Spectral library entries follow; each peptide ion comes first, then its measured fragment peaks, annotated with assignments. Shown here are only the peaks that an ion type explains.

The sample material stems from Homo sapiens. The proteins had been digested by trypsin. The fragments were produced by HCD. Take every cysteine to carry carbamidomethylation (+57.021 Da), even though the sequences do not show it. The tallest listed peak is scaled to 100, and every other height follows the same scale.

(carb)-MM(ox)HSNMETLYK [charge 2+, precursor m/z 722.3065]
129.102   56 "y1-H2O", 130.086   39 "y1-NH3", 136.076   83 "imm(Y)", 147.059   12 "a1", 147.113   82 "y1"
175.054   29 "b1", 215.139   9 "internal TL", 225.099   10 "internal HS", 292.166   17 "y2-H2O", 310.176   100 "y2"
322.089   19 "b2", 395.150   8 "b3-CH4SO", 423.260   26 "y3", 459.148   11 "b3", 524.307   23 "y4"
546.181   9 "b4", 552.760   16 "y9-H2O++", 561.766   54 "y9++", 603.285   12 "y10-CH4SO++", 635.283   9 "y10++"
653.352   10 "y5", 660.223   23 "b5", 690.309   14 "prec-CH4SO++", 784.393   12 "y6", 791.263   18 "b6"
856.308   12 "b7-CH4SO", 898.432   23 "y7", 920.302   23 "b7", 985.466   62 "y8", 1003.344   27 "b8-H2O"
1021.355   15 "b8", 1122.522   28 "y9"
P(correct): 0.99

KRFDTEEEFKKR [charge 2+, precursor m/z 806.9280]
120.081   5 "imm(F)", 175.120   100 "y1", 285.206   13 "b2", 547.302   76 "b4", 578.379   37 "y4"
707.432   24 "y5", 742.878   14 "y11++", 777.398   18 "b6", 797.919   59 "prec-H2O++", 798.418   76 "prec-NH3++"
836.472   15 "y6", 906.427   10 "b7", 1035.480   35 "b8", 1066.547   67 "y8", 1182.554   12 "b9"
1310.637   14 "b10", 1328.670   17 "y10", 1329.670   17 "y10 isotope", 1438.757   64 "b11"
P(correct): 0.99

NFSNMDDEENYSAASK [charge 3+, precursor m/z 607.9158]
102.056   47 "imm(E)", 104.053   15 "imm(M)", 120.081   24 "imm(F)", 129.103   29 "y1-H2O", 130.087   14 "y1-NH3"
136.076   100 "imm(Y)", 147.113   25 "y1", 202.083   14 "internal SN", 216.136   9 "y2-H2O", 230.116   7 "internal SAA"
231.061   9 "internal DD", 234.124   41 "a2", 234.145   25 "y2", 245.077   9 "internal DE", 262.119   28 "b2"
305.183   21 "y3", 376.220   19 "y4", 463.193   7 "b4", 463.251   43 "y5", 594.236   12 "b5"
626.316   22 "y6", 723.335   9 "y7-NH3", 740.358   38 "y7", 852.380   10 "y8-NH3", 869.398   16 "y8"
P(correct): 0.99

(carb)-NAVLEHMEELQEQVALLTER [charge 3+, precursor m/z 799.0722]
101.071   16 "imm(Q)", 110.071   5 "imm(H)", 158.092   19 "y1-NH3", 175.119   16 "y1", 240.098   10 "internal QE-H2O"
242.150   10 "internal LQ", 258.108   18 "internal QE", 304.161   5 "y2", 353.184   4 "internal ELQ-H2O", 368.156   6 "internal QEQ-H2O"
371.193   4 "internal ELQ", 386.167   7 "internal QEQ", 405.209   21 "y3", 518.293   33 "y4", 631.378   34 "y5"
684.405   8 "y6-H2O", 702.415   100 "y6", 801.483   55 "y7", 838.382   6 "b7", 929.541   28 "y8"
967.426   14 "b8", 1058.586   33 "y9", 1096.471   40 "b9", 1169.610   4 "y10-NH3", 1186.636   11 "y10"
1209.555   37 "b10", 1337.615   11 "b11", 1466.659   5 "b12"
P(correct): 0.99

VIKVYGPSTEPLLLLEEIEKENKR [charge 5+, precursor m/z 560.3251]
102.056   16 "imm(E)", 136.077   19 "imm(Y)", 175.120   14 "y1", 183.151   18 "internal PL-CO", 185.166   36 "a2"
199.182   22 "internal LL-CO", 211.146   13 "internal PL", 213.161   19 "b2", 215.140   13 "internal LE-CO", 227.177   15 "internal LL"
231.098   5 "internal TE", 243.135   14 "internal LE", 259.094   6 "internal EE", 324.228   5 "b3-NH3", 372.180   9 "internal LEE"
417.262   6 "y3", 440.325   8 "b4", 458.765   10 "y7++", 467.599   5 "y11+++", 485.266   5 "internal LLEE"
514.285   11 "y8-H2O++", 523.289   20 "y8++", 528.795   6 "b10-H2O++", 537.800   12 "b10++", 546.302   12 "y4"
575.338   17 "y14+++", 578.806   15 "y9-H2O++", 586.327   12 "b11++", 587.811   65 "y9++", 603.390   8 "b5"
642.869   9 "b12++", 644.353   100 "y10++", 660.414   11 "b6", 674.401   15 "y5", 700.895   90 "y11++"
757.438   63 "y12++", 803.442   21 "y6", 813.984   8 "y13++", 814.486   11 "y13++ isotope", 916.532   11 "y7"
1045.567   11 "y8", 1074.584   12 "b10", 1174.609   12 "y9", 1284.719   5 "b12", 1287.707   6 "y10"
P(correct): 0.99

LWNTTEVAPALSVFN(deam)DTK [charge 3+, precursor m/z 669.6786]
102.056   38 "imm(E)", 120.081   100 "imm(F)", 129.102   31 "y1-H2O", 130.086   18 "y1-NH3", 141.102   65 "internal AP-CO"
147.113   31 "y1", 159.092   18 "imm(W)", 159.113   11 "internal SV-CO", 169.098   71 "internal AP", 173.092   27 "y3-H2O++"
173.129   56 "internal LS-CO", 187.108   21 "internal SV", 201.124   36 "internal LS", 229.118   21 "internal EV", 231.097   9 "y4-NH3++"
248.160   50 "y2", 272.174   25 "a2", 282.182   10 "internal PAL", 363.187   22 "y3", 369.214   9 "internal PALS"
478.213   10 "y4", 546.785   50 "y10++", 625.283   66 "y5", 724.346   32 "y6", 728.333   9 "b6-NH3"
745.350   39 "b6", 811.387   81 "y7", 827.393   10 "b7-NH3", 845.411   10 "y16-H2O++", 897.445   20 "b8-H2O"
898.429   22 "b8-NH3", 924.474   35 "y8", 995.491   31 "y9", 1092.563   59 "y10"
P(correct): 0.99